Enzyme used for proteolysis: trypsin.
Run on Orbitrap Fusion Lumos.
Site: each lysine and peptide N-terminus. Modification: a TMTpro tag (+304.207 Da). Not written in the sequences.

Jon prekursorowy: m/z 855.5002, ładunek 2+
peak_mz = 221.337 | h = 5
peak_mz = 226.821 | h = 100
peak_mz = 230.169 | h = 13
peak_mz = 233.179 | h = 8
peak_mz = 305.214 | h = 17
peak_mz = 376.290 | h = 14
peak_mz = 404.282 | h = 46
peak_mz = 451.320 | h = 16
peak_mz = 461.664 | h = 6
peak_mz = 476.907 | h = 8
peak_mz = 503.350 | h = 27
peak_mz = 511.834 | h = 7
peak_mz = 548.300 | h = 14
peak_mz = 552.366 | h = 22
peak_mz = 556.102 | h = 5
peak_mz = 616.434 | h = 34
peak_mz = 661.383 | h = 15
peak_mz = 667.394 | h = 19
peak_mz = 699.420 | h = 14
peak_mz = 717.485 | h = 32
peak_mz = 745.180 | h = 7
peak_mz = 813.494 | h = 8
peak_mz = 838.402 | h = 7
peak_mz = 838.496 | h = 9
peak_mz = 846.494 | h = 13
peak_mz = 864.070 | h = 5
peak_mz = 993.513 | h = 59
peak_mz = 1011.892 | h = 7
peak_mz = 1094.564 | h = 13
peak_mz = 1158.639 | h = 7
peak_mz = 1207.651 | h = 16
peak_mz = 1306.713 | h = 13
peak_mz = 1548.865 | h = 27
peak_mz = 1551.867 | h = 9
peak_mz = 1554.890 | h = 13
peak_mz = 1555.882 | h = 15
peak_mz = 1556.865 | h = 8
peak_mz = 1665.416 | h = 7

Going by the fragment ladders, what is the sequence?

With a charge of 2+, the precursor at m/z 855.5002 amounts to 1708.986 Da as a neutral molecule.

For the y series, read from the C-terminus and start from water plus a proton (19.018):
y1 451.320: +432.302 = K(+304.21)
y2 552.366: +101.046 = T
y3 667.394: +115.028 = D
y? 993.513: +326.119 = a gap consistent with Y + Y
y? 1094.564: +101.051 = T
y? 1207.651: +113.087 = L/I
y? 1306.713: +99.062 = V
Going from the last y ion to the whole peptide (MH+): 403.28 = V with the terminal +304.21

b ions in order from the N-terminus, measured from a proton (1.007):
b1 404.282: +403.275 = V with the terminal +304.21
b2 503.350: +99.068 = V
b3 616.434: +113.084 = L/I
b4 717.485: +101.051 = T
b? 1158.639: +441.154 = a gap, not read here
From the last b ion up to MH+ less water: 533.34 = a gap that could be K(+304.21) + T

Result: VVLT<326.119>DTK, incomplete where a mass is shown. I and L are not distinguished.

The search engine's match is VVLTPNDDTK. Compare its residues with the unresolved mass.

326.119: PND, 326.123 by calculation
The whole peptide comes to 1708.986 Da, against 1708.986 measured.

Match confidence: near certain
Matched peaks: 305.214 -> intact tag; 376.290 -> a(1); 404.282 -> b(1); 451.320 -> y(1); 503.350 -> b(2); 552.366 -> y(2); 616.434 -> b(3); 667.394 -> y(3); 717.485 -> b(4); 846.494 -> prec-18^2; 993.513 -> y(6); 1094.564 -> y(7); 1158.639 -> b(8); 1207.651 -> y(8); 1306.713 -> y(9)